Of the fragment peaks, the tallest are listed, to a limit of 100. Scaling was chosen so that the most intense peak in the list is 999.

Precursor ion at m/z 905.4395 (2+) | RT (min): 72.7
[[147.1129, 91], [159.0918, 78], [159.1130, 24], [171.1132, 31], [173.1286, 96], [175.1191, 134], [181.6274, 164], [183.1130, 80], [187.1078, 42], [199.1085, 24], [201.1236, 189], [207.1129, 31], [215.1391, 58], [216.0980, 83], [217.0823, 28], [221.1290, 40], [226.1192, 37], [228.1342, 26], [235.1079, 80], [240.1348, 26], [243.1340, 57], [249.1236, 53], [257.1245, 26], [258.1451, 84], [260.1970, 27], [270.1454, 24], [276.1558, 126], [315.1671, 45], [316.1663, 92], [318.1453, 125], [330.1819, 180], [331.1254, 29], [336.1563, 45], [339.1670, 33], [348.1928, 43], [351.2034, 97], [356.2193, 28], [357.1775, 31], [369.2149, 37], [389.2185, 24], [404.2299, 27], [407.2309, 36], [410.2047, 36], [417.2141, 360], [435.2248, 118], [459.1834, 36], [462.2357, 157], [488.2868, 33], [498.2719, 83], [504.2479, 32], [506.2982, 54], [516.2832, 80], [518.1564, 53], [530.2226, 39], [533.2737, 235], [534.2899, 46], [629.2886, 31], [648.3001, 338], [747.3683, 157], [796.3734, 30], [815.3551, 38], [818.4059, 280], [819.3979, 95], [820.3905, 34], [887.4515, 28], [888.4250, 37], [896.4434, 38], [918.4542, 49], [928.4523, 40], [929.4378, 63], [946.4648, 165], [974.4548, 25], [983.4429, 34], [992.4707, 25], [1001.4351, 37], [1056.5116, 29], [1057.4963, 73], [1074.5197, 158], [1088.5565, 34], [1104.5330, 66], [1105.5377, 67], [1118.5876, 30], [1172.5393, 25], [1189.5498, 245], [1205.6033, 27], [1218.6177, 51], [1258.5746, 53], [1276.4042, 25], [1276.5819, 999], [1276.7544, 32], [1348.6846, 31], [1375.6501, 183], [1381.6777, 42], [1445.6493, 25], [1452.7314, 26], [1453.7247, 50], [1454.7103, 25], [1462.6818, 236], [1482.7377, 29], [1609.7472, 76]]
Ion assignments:
147.1129	y1 +K
276.1558	y2 +E
462.2357	y3 +W
533.2737	y4 +A
648.3001	y5 +D
747.3683	y6 +V
818.4059	y7 +A
946.4648	y8 +Q
1074.5197	y9 +Q
1189.5498	y10 +D
1276.5819	y11 +S
1375.6501	y12 +V
1462.6818	y13 +S
1609.7472	y14 +F
201.1236	b2 +VT
348.1928	b3 +F
435.2248	b4 +S
534.2899	b5 +V
992.4707	b9
258.1451	y2-H2O
928.4523	y8-H2O
929.4378	y8-NH3
1056.5116	y9-H2O
1057.4963	y9-NH3
1258.5746	y11-H2O
1445.6493	y13-NH3
796.3734	y14-H2O++
183.1130	b2-H2O
330.1819	b3-H2O
417.2141	b4-H2O
516.2832	b5-H2O
974.4548	b9-H2O
173.1286	a2
407.2309	a4
506.2982	a5
159.1130	internal-SV-CO
171.1132	internal-AV
187.1078	internal-SV
207.1129	internal-FS-CO
221.1290	internal-TF-CO
235.1079	internal-FS
249.1236	internal-TF
257.1245	internal-QQ
318.1453	internal-TFS-H2O
331.1254	internal-SDQ
336.1563	internal-TFS
357.1775	internal-AVDA
459.1834	internal-SDQQ
159.0918	Imm-W
Possible sequences:
#1 VTFSVSDQQAVDAWEK - 0.99
Chemical formula: C80H120N20O28
Monoisotopic mass: 1808.8581 Da
Precursor mass error: +3.5 ppm
Intensity explained: 72%
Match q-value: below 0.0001
Observed mass: 1808.864 Da
Stretches of unproven order: V1-T2

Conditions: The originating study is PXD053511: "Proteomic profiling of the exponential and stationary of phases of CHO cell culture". Sample: Cricetulus griseus. Conditions of this sample: strain: CHO-K1GS (non-antibody producing); material: cell pellet; medium: CD FortiCHO with 4 mM L-glutamine; treatment: cycloheximide before harvest; dose: 100 µg/ml for 5 min; time: 96 h (exponential phase). Protein cleavage by trypsin. Peptides were fragmented with HCD and the spectra were recorded on Orbitrap Eclipse.